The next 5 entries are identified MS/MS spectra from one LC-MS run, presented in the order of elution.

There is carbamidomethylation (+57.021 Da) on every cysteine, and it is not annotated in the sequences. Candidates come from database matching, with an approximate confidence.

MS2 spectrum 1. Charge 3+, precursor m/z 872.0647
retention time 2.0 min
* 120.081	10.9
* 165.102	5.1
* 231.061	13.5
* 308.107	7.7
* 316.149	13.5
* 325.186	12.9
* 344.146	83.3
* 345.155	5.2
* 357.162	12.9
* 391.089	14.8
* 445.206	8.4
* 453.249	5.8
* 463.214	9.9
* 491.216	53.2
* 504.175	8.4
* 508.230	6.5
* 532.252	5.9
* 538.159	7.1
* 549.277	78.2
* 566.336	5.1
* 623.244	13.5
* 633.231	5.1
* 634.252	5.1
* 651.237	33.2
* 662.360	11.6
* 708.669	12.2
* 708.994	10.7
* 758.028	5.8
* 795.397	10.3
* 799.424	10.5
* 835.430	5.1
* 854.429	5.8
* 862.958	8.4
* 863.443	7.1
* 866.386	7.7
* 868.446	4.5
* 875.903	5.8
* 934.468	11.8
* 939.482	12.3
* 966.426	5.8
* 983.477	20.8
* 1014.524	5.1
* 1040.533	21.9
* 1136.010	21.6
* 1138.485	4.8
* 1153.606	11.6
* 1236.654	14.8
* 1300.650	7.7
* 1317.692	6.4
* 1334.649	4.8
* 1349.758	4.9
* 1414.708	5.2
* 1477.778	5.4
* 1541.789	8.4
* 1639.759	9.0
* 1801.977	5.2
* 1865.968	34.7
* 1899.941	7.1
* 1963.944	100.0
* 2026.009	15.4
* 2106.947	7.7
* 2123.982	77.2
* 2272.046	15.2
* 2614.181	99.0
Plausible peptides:
1. DDLFCPVQGAIM[Oxidation]ITAS[Phospho]HLPYNR [near certain]
Modifications: oxidation on M12 and phosphorylation on S16; Order not fixed by the main ion series: P6-Q8, G9-I13, T14-A15, P19-R22
Explained peaks:
* 120.081	10.9 (Imm-F)
* 165.102	5.1 (none)
* 231.061	13.5 (b2+)
* 308.107	7.7 (int FC)
* 316.149	13.5 (a3+)
* 325.186	12.9 (int PVQ)
* 344.146	83.3 (b3+)
* 345.155	5.2 (none)
* 357.162	12.9 (int CPV)
* 391.089	14.8 (none)
* 445.206	8.4 (none)
* 453.249	5.8 (none)
* 463.214	9.9 (none)
* 491.216	53.2 (b4+)
* 504.175	8.4 (none)
* 508.230	6.5 (none)
* 532.252	5.9 (y4-NH3+)
* 538.159	7.1 (none)
* 549.277	78.2 (y4+)
* 566.336	5.1 (none)
* 623.244	13.5 (none)
* 633.231	5.1 (b5-H2O+)
* 634.252	5.1 (none)
* 651.237	33.2 (b5+)
* 662.360	11.6 (y5+)
* 708.669	12.2 (none)
* 708.994	10.7 (none)
* 758.028	5.8 (none)
* 795.397	10.3 (none)
* 799.424	10.5 (y6+)
* 835.430	5.1 (y15-H3PO4++)
* 854.429	5.8 (none)
* 862.958	8.4 (none)
* 863.443	7.1 (none)
* 866.386	7.7 (p-NH3+++)
* 868.446	4.5 (y7-H3PO4+)
* 875.903	5.8 (y15-NH3++)
* 934.468	11.8 (none)
* 939.482	12.3 (y8-H3PO4+)
* 966.426	5.8 (y7+)
* 983.477	20.8 (none)
* 1014.524	5.1 (none)
* 1040.533	21.9 (y9-H3PO4+)
* 1136.010	21.6 (y19++)
* 1138.485	4.8 (y9+)
* 1153.606	11.6 (y10-H3PO4+)
* 1236.654	14.8 (none)
* 1300.650	7.7 (y11-H3PO4+)
* 1317.692	6.4 (none)
* 1334.649	4.8 (none)
* 1349.758	4.9 (none)
* 1414.708	5.2 (none)
* 1477.778	5.4 (none)
* 1541.789	8.4 (y14-H3PO4+)
* 1639.759	9.0 (y14+)
* 1801.977	5.2 (none)
* 1865.968	34.7 (y17-H3PO4+)
* 1899.941	7.1 (y17-CH4SO+)
* 1963.944	100.0 (y17+)
* 2026.009	15.4 (y18-H3PO4+)
* 2106.947	7.7 (y18-NH3+)
* 2123.982	77.2 (y18+)
* 2272.046	15.2 (none)
* 2614.181	99.0 (p+)

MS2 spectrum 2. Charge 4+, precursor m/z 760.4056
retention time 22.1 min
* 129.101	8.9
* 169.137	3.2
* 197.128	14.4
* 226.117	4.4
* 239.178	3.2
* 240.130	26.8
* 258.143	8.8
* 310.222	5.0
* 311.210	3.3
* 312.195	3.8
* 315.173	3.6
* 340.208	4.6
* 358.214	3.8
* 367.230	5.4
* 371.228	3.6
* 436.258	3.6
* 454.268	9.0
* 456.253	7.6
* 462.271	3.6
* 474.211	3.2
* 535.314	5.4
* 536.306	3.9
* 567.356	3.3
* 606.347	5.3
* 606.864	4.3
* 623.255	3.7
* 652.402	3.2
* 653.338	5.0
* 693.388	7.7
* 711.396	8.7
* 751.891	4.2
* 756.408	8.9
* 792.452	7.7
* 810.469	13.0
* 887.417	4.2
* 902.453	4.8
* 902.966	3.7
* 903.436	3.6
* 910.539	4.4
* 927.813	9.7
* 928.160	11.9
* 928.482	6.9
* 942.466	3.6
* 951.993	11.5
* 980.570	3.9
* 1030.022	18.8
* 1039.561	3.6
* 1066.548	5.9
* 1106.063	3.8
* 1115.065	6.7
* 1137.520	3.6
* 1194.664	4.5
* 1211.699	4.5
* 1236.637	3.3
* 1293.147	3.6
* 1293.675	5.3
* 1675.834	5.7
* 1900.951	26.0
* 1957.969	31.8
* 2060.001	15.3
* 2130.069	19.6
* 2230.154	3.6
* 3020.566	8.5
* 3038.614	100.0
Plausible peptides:
1. EKPVIGSVVATGPGAYGEDGERRPLEVQK [very likely]
Modifications: none; Order not fixed by the main ion series: E1-K2, P3-V4, G6-S7, G14-A15, Y16-D19, G20-K29
Explained peaks:
* 129.101	8.9 (y1-H2O+)
* 169.137	3.2 (none)
* 197.128	14.4 (int PV)
* 226.117	4.4 (int PGA)
* 239.178	3.2 (none)
* 240.130	26.8 (b2-H2O+)
* 258.143	8.8 (b2+)
* 310.222	5.0 (none)
* 311.210	3.3 (none)
* 312.195	3.8 (none)
* 315.173	3.6 (none)
* 340.208	4.6 (none)
* 358.214	3.8 (none)
* 367.230	5.4 (none)
* 371.228	3.6 (int VVAT)
* 436.258	3.6 (b4-H2O+)
* 454.268	9.0 (b4+)
* 456.253	7.6 (none)
* 462.271	3.6 (none)
* 474.211	3.2 (none)
* 535.314	5.4 (none)
* 536.306	3.9 (none)
* 567.356	3.3 (b5+)
* 606.347	5.3 (y10++)
* 606.864	4.3 (none)
* 623.255	3.7 (none)
* 652.402	3.2 (none)
* 653.338	5.0 (y18+++)
* 693.388	7.7 (b7-H2O+)
* 711.396	8.7 (b7+)
* 751.891	4.2 (none)
* 756.408	8.9 (none)
* 792.452	7.7 (b8-H2O+)
* 810.469	13.0 (b8+)
* 887.417	4.2 (none)
* 902.453	4.8 (y16++)
* 902.966	3.7 (none)
* 903.436	3.6 (none)
* 910.539	4.4 (none)
* 927.813	9.7 (y27+++)
* 928.160	11.9 (none)
* 928.482	6.9 (none)
* 942.466	3.6 (y17-NH3++)
* 951.993	11.5 (none)
* 980.570	3.9 (b10+)
* 1030.022	18.8 (y19++)
* 1039.561	3.6 (none)
* 1066.548	5.9 (none)
* 1106.063	3.8 (y21-H2O++)
* 1115.065	6.7 (y21++)
* 1137.520	3.6 (none)
* 1194.664	4.5 (y10-NH3+)
* 1211.699	4.5 (y10+)
* 1236.637	3.3 (y24++)
* 1293.147	3.6 (y25++)
* 1293.675	5.3 (none)
* 1675.834	5.7 (y14+)
* 1900.951	26.0 (y17+)
* 1957.969	31.8 (y18+)
* 2060.001	15.3 (none)
* 2130.069	19.6 (y20+)
* 2230.154	3.6 (none)
* 3020.566	8.5 (none)
* 3038.614	100.0 (none)

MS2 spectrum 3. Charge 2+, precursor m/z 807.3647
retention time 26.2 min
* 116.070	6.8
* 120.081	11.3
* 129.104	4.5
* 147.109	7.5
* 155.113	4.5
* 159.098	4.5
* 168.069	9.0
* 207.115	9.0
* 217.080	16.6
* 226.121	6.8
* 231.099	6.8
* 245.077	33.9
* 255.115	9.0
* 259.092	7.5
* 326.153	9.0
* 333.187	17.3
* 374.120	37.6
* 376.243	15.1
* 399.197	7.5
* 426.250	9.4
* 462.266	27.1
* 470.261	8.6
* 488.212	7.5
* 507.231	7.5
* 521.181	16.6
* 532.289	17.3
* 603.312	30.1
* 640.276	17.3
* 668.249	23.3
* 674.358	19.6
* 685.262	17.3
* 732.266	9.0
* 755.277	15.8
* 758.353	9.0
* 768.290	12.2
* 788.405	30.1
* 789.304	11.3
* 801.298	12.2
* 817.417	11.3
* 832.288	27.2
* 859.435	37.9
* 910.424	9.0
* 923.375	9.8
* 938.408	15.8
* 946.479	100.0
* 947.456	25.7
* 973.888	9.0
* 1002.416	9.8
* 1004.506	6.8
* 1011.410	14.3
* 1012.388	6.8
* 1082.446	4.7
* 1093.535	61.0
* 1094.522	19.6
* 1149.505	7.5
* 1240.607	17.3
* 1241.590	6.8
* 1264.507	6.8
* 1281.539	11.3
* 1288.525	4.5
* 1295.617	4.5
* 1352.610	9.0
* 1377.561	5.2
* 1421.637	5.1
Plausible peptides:
1. DEEFFSANAAAQASR [near certain]
Modifications: none; Order not fixed by the main ion series: D1-E2, A11-Q12, A13-R15
Explained peaks:
* 116.070	6.8 (none)
* 120.081	11.3 (Imm-F)
* 129.104	4.5 (none)
* 147.109	7.5 (none)
* 155.113	4.5 (none)
* 159.098	4.5 (none)
* 168.069	9.0 (none)
* 207.115	9.0 (none)
* 217.080	16.6 (a2+)
* 226.121	6.8 (none)
* 231.099	6.8 (int EE-CO)
* 245.077	33.9 (b2+)
* 255.115	9.0 (none)
* 259.092	7.5 (int EE)
* 326.153	9.0 (none)
* 333.187	17.3 (y3+)
* 374.120	37.6 (b3+)
* 376.243	15.1 (none)
* 399.197	7.5 (none)
* 426.250	9.4 (none)
* 462.266	27.1 (none)
* 470.261	8.6 (none)
* 488.212	7.5 (none)
* 507.231	7.5 (none)
* 521.181	16.6 (b4+)
* 532.289	17.3 (y5+)
* 603.312	30.1 (y6+)
* 640.276	17.3 (none)
* 668.249	23.3 (b5+)
* 674.358	19.6 (y7+)
* 685.262	17.3 (none)
* 732.266	9.0 (none)
* 755.277	15.8 (b6+)
* 758.353	9.0 (none)
* 768.290	12.2 (none)
* 788.405	30.1 (y8+)
* 789.304	11.3 (none)
* 801.298	12.2 (none)
* 817.417	11.3 (none)
* 832.288	27.2 (none)
* 859.435	37.9 (y9+)
* 910.424	9.0 (none)
* 923.375	9.8 (none)
* 938.408	15.8 (none)
* 946.479	100.0 (y10+)
* 947.456	25.7 (none)
* 973.888	9.0 (none)
* 1002.416	9.8 (none)
* 1004.506	6.8 (none)
* 1011.410	14.3 (b9+)
* 1012.388	6.8 (none)
* 1082.446	4.7 (b10+)
* 1093.535	61.0 (y11+)
* 1094.522	19.6 (none)
* 1149.505	7.5 (none)
* 1240.607	17.3 (y12+)
* 1241.590	6.8 (none)
* 1264.507	6.8 (b12-NH3+)
* 1281.539	11.3 (b12+)
* 1288.525	4.5 (none)
* 1295.617	4.5 (none)
* 1352.610	9.0 (y13-NH3+)
* 1377.561	5.2 (none)
* 1421.637	5.1 (none)

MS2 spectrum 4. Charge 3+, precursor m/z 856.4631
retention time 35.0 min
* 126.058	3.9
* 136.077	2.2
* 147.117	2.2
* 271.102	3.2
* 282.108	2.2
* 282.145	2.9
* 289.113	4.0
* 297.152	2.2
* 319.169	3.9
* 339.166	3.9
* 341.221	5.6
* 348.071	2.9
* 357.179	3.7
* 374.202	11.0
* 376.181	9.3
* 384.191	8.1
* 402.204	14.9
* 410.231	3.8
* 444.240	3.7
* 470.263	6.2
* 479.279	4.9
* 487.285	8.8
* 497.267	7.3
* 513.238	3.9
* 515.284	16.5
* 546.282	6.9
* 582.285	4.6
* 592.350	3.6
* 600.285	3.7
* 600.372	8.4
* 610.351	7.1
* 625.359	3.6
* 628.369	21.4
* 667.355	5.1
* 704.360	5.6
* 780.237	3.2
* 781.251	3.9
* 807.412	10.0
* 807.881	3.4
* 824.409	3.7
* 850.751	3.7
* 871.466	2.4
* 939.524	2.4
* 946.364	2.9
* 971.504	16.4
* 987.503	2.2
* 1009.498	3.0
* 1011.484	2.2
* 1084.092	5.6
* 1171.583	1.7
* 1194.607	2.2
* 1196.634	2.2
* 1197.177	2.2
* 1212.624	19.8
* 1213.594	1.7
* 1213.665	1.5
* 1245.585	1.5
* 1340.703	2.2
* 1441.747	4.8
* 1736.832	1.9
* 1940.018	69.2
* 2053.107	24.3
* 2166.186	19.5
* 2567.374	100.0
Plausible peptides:
1. SSGGILLPTTAQTKPQGGEVVAVGDGK [very likely]
Modifications: none; Order not fixed by the main ion series: P8-T9, T10-Q12, P15-Q16, G17-V21, A22-V23, G24-K27
Explained peaks:
* 126.058	3.9 (none)
* 136.077	2.2 (none)
* 147.117	2.2 (none)
* 271.102	3.2 (b4-H2O+)
* 282.108	2.2 (none)
* 282.145	2.9 (none)
* 289.113	4.0 (b4+)
* 297.152	2.2 (none)
* 319.169	3.9 (none)
* 339.166	3.9 (none)
* 341.221	5.6 (int GGIL)
* 348.071	2.9 (none)
* 357.179	3.7 (none)
* 374.202	11.0 (a5+)
* 376.181	9.3 (y4+)
* 384.191	8.1 (b5-H2O+)
* 402.204	14.9 (b5+)
* 410.231	3.8 (none)
* 444.240	3.7 (none)
* 470.263	6.2 (none)
* 479.279	4.9 (none)
* 487.285	8.8 (none)
* 497.267	7.3 (b6-H2O+)
* 513.238	3.9 (none)
* 515.284	16.5 (b6+)
* 546.282	6.9 (y6+)
* 582.285	4.6 (none)
* 592.350	3.6 (none)
* 600.285	3.7 (none)
* 600.372	8.4 (a7+)
* 610.351	7.1 (b7-H2O+)
* 625.359	3.6 (none)
* 628.369	21.4 (b7+)
* 667.355	5.1 (none)
* 704.360	5.6 (none)
* 780.237	3.2 (none)
* 781.251	3.9 (none)
* 807.412	10.0 (none)
* 807.881	3.4 (none)
* 824.409	3.7 (none)
* 850.751	3.7 (none)
* 871.466	2.4 (y18++)
* 939.524	2.4 (none)
* 946.364	2.9 (none)
* 971.504	16.4 (none)
* 987.503	2.2 (y11+)
* 1009.498	3.0 (none)
* 1011.484	2.2 (none)
* 1084.092	5.6 (none)
* 1171.583	1.7 (none)
* 1194.607	2.2 (y13-H2O+)
* 1196.634	2.2 (none)
* 1197.177	2.2 (y25++)
* 1212.624	19.8 (y13+)
* 1213.594	1.7 (none)
* 1213.665	1.5 (none)
* 1245.585	1.5 (none)
* 1340.703	2.2 (y14+)
* 1441.747	4.8 (y15+)
* 1736.832	1.9 (none)
* 1940.018	69.2 (y20+)
* 2053.107	24.3 (y21+)
* 2166.186	19.5 (y22+)
* 2567.374	100.0 (p+)

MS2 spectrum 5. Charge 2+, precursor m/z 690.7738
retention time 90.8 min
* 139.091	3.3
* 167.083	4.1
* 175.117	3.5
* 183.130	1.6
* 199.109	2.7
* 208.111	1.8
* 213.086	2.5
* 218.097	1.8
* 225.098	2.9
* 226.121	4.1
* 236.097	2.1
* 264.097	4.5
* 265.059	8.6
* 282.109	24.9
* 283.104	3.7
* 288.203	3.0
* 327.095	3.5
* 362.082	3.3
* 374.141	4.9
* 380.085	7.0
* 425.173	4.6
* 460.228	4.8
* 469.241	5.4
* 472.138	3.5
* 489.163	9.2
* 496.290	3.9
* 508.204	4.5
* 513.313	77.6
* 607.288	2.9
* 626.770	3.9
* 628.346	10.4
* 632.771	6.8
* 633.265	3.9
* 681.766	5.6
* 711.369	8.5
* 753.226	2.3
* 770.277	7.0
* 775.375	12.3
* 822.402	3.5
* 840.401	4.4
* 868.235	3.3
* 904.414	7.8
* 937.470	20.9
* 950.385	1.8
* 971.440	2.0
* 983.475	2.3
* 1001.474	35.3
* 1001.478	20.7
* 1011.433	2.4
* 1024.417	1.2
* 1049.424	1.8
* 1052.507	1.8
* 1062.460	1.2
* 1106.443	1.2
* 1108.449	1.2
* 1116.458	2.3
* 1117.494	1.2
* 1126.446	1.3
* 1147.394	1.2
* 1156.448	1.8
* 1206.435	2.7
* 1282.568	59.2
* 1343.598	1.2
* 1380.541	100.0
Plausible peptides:
1. S[Phospho]PDPEM[Oxidation]DPQLR [very likely]
Modifications: phosphorylation on S1 and oxidation on M6; Order not fixed by the main ion series: P8-Q9
Explained peaks:
* 139.091	3.3 (none)
* 167.083	4.1 (b2-H3PO4+)
* 175.117	3.5 (y1+)
* 183.130	1.6 (none)
* 199.109	2.7 (none)
* 208.111	1.8 (none)
* 213.086	2.5 (int PD)
* 218.097	1.8 (none)
* 225.098	2.9 (none)
* 226.121	4.1 (int PQ)
* 236.097	2.1 (none)
* 264.097	4.5 (none)
* 265.059	8.6 (b2+)
* 282.109	24.9 (b3-H3PO4+)
* 283.104	3.7 (none)
* 288.203	3.0 (y2+)
* 327.095	3.5 (none)
* 362.082	3.3 (b3-H2O+)
* 374.141	4.9 (none)
* 380.085	7.0 (b3+)
* 425.173	4.6 (none)
* 460.228	4.8 (none)
* 469.241	5.4 (none)
* 472.138	3.5 (none)
* 489.163	9.2 (int DPEM[Oxidation])
* 496.290	3.9 (y4-NH3+)
* 508.204	4.5 (b5-H3PO4+)
* 513.313	77.6 (y4+)
* 607.288	2.9 (y10++)
* 626.770	3.9 (none)
* 628.346	10.4 (y5+)
* 632.771	6.8 (none)
* 633.265	3.9 (none)
* 681.766	5.6 (p-H2O++)
* 711.369	8.5 (none)
* 753.226	2.3 (b6+)
* 770.277	7.0 (b7-H3PO4+)
* 775.375	12.3 (y6+)
* 822.402	3.5 (none)
* 840.401	4.4 (none)
* 868.235	3.3 (b7+)
* 904.414	7.8 (y7+)
* 937.470	20.9 (y8-CH4SO+)
* 950.385	1.8 (none)
* 971.440	2.0 (none)
* 983.475	2.3 (y8-H2O+)
* 1001.474	35.3 (y8+)
* 1001.478	20.7 (none)
* 1011.433	2.4 (none)
* 1024.417	1.2 (none)
* 1049.424	1.8 (none)
* 1052.507	1.8 (y9-CH4SO+)
* 1062.460	1.2 (none)
* 1106.443	1.2 (none)
* 1108.449	1.2 (b10-H3PO4+)
* 1116.458	2.3 (none)
* 1117.494	1.2 (none)
* 1126.446	1.3 (none)
* 1147.394	1.2 (none)
* 1156.448	1.8 (none)
* 1206.435	2.7 (b10+)
* 1282.568	59.2 (none)
* 1343.598	1.2 (none)
* 1380.541	100.0 (p+)

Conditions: Recorded for this sample: organism: Physcomitrella patens. Protease: trypsin. For these measurements the instrument was TripleTOF 5600.